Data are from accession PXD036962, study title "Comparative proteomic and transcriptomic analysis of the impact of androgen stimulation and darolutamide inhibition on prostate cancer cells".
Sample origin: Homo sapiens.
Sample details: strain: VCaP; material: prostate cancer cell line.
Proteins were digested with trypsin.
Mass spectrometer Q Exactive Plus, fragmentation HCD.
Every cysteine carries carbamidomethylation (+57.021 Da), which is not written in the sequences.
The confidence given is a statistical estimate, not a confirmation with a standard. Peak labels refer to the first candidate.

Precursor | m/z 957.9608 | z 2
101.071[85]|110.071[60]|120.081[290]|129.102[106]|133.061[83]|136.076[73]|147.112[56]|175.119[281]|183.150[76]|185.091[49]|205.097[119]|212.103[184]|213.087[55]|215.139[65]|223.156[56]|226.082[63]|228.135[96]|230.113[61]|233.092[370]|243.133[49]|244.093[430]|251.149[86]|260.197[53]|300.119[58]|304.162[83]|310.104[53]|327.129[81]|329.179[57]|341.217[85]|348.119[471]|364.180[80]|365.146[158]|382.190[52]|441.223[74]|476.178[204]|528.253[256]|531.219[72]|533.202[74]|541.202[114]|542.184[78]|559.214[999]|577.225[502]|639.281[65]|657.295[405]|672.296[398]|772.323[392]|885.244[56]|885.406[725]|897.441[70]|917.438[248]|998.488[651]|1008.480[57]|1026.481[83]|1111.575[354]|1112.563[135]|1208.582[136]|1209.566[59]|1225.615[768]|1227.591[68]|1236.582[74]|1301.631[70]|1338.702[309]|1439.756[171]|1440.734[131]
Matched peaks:
Imm-Q 101.071
Imm-H 110.071
Imm-F 120.081
y1 175.119
a2 205.097
int QT-H2O 212.103
int TI 215.139
int IN 228.135
int QT 230.113
b2 233.092
int DQ 244.093
y2 304.162
int INL 341.217
b3 348.119
y3 441.223
b4 476.178
y4 528.253
b5-H2O 559.214
b5 577.225
y5-H2O 639.281
y5 657.295
b6-H2O 672.296
y6 772.323
y7 885.406
b8 917.438
y8 998.488
y9 1111.575
y10-NH3 1208.582
y10 1225.615
y11 1338.702
y12 1439.756
Candidate: (fo)-GFDQTINLILDESHER
Confidence: 0.90
Calculated monoisotopic mass: 1913.9119 Da; Cleavages seen: 14 of 15; Protein: U6 snRNA-associated Sm-like protein LSm8 (LSM8, O95777); Protein positions: 29-44; Measured neutral mass: 1913.907 Da; Order not shown by the fragments: G1-F2